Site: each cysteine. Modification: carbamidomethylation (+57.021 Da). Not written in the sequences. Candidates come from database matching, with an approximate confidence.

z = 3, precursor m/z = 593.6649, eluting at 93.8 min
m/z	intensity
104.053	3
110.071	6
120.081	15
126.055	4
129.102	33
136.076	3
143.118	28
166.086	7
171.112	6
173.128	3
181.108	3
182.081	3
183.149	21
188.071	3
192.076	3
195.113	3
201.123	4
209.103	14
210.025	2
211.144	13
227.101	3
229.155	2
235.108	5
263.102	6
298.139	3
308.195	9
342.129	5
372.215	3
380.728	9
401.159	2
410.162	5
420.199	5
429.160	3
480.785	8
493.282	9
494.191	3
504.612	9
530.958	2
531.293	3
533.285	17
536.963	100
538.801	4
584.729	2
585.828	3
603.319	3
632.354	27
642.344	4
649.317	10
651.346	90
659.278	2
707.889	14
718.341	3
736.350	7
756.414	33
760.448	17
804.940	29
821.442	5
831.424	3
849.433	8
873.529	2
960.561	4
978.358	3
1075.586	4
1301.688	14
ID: GLPPLPEDSIKVIRNM (prob. 99%)
Modified residues: none | Chemical formula: C79H135N21O23S | Matched intensity: 73% | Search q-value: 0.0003 | From protein: Striatin-interacting protein 1 (STRIP1, Q5VSL9) | Measured neutral mass: 1777.973 Da | Specificity: one end was not made by the enzyme | Order taken from the database: G1-L2, P6-E7, R14-M16
Peak assignments: 420.199 = y3, 533.285 = y4, 632.354 = y5, 760.448 = y6, 380.728 = y6^2+, 873.529 = y7, 960.561 = y8, 480.785 = y8^2+, 1075.586 = y9, 1301.688 = y11, 651.346 = y11^2+, 707.889 = y12^2+, 756.414 = y13^2+, 504.612 = y13^3+, 804.940 = y14^2+, 536.963 = y14^3+, 171.112 = b2, 372.215 = y6-NH3^2+, 642.344 = y11-H2O^2+, 143.118 = a2, 173.128 = int SI-CO, 183.149 = int LP-CO, 195.113 = int PP, 201.123 = int SI, 211.144 = int LP, 227.101 = int PE, 308.195 = int LPP, 342.129 = int PED, 429.160 = int PEDS, 649.317 = int PPLPED, 104.053 = imm M

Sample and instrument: The sample derives from Homo sapiens. The sample: material: prefrontal cortex, sarkosyl-insoluble filament extract; clinical group: FTLD-TDP type C; extract: sarkosyl-insoluble, chymotrypsin digest; fraction: 2. enzyme=chymotrypsin. Measured on Q Exactive Plus (HCD).